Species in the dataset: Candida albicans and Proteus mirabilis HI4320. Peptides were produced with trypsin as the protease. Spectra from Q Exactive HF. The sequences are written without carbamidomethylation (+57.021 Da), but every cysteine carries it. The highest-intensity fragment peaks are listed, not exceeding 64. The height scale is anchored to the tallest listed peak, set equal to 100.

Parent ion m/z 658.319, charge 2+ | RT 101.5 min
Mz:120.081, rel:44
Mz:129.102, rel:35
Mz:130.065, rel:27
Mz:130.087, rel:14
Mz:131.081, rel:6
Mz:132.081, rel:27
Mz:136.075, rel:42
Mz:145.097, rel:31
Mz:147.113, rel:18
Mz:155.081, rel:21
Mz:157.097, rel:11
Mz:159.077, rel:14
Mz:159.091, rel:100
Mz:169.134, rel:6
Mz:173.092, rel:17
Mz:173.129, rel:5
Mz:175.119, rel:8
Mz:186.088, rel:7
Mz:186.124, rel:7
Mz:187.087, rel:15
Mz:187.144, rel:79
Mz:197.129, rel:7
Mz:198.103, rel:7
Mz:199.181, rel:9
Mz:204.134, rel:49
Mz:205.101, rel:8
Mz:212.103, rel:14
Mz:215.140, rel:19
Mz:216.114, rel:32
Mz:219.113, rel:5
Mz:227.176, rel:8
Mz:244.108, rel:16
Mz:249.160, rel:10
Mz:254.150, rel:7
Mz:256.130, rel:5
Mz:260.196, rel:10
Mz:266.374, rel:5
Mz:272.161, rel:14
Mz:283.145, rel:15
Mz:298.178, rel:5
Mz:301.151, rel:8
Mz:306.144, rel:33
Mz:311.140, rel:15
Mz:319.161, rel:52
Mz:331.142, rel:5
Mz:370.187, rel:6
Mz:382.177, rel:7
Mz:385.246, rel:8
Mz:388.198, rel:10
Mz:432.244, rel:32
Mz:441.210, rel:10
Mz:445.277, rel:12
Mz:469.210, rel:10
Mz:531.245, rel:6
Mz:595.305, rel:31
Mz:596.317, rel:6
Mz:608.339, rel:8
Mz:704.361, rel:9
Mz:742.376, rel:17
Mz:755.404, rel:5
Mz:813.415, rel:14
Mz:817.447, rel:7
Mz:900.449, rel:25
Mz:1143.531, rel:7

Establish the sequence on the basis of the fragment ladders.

The precursor ion (m/z 658.319, charge 2+) has a neutral mass of 1314.623 Da.

y series from the C-terminal end, starting value H2O + H+ (19.018):
y1 147.113: +128.095 = K
y2 204.134: +57.021 = G
y3 319.161: +115.027 = D
y4 432.244: +113.083 = L/I
y5 595.305: +163.061 = Y
y6 742.376: +147.071 = F
y7 813.415: +71.039 = A
y8 900.449: +87.034 = S
y10 1143.531: +243.082 = a mass that would fit D + Q, or E + N, or G + W
Last y ion to MH+: 172.10 = a mass that would fit A + T

These singly charged ions give only part of the sequence: [172.10][243.082]SAFYLDGK. L stands for leucine or isoleucine, which have the same mass.

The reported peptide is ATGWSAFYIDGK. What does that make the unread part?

172.10 = AT (calculated 172.085)
243.082 = GW (calculated 243.101)
The peptide's calculated mass is 1314.624 Da.

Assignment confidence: 99%
Annotated peaks: 159.091: immonium W; 319.161: y(3); 204.134: y(2); 120.081: immonium F; 136.075: immonium Y; 129.102: y(1)-H2O; 306.144: internal SAF; 216.114: internal GW-CO; 432.244: y(4); 595.305: y(5); 145.097: a(2); 900.449: y(8); 155.081: b(2)-H2O; 147.113: y(1); 742.376: y(6); 173.092: b(2); 244.108: internal GW; 283.145: internal FY-CO; 311.140: internal FY; 212.103: b(3)-H2O; 813.415: y(7); 159.077: internal TG; 130.087: y(1)-NH3; 469.210: internal SAFY; 301.151: y(3)-H2O; 1143.531: y(10); 382.177: internal AFY; 186.124: y(2)-H2O; 131.081: internal TG-CO; 219.113: internal AF; 331.142: internal GWS